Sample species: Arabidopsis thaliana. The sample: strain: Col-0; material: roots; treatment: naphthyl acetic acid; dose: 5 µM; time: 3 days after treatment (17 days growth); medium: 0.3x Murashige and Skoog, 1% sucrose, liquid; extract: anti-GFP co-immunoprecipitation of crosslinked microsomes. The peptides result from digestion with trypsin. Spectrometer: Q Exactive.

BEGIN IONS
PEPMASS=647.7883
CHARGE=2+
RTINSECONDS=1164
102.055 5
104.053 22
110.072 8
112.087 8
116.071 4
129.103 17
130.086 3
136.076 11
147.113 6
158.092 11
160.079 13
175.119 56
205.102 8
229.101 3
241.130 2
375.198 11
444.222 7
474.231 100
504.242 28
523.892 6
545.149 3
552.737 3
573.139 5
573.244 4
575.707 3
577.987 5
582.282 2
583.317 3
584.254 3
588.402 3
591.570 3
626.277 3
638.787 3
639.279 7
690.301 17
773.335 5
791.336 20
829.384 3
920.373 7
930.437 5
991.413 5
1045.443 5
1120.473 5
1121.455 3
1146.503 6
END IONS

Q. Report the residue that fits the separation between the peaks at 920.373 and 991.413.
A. The distance between the peaks is 71.040, which fits the residue mass of alanine (A), 71.037.

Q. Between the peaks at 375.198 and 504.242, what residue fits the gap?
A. gap=129.044; residue=glutamate (E); residue mass=129.043

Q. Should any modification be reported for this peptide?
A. No, none to report.

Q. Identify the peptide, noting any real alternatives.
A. MTDTRADEAER
Assignment confidence: confident

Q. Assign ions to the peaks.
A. 474.231 y8^2+, 175.119 y1, 504.242 y4, 104.053 immonium M, 791.336 b7, 690.301 y6, 375.198 y3, 158.092 y1-17, 205.102 a2, 112.087 immonium R-17, 639.279 p-17^2+, 444.222 internal-DTRA, 920.373 b8, 1146.503 y10-17, 1045.443 y9-17, 930.437 y8-17, 102.055 immonium E, 991.413 b9, 638.787 p-18^2+, 829.384 y7-17

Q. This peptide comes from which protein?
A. Elongation factor 2 (LOS1, Q9ASR1), residues 56 to 66; it is shared, with other genes numbering 5.

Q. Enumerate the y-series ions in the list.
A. y1, y3, y4, y6 and y8.

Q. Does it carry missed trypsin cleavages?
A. n = 1; after R5.

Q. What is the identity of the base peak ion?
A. m/z 474.231, ion y8^2+, the last 8 residues (TRADEAER), charge 2+.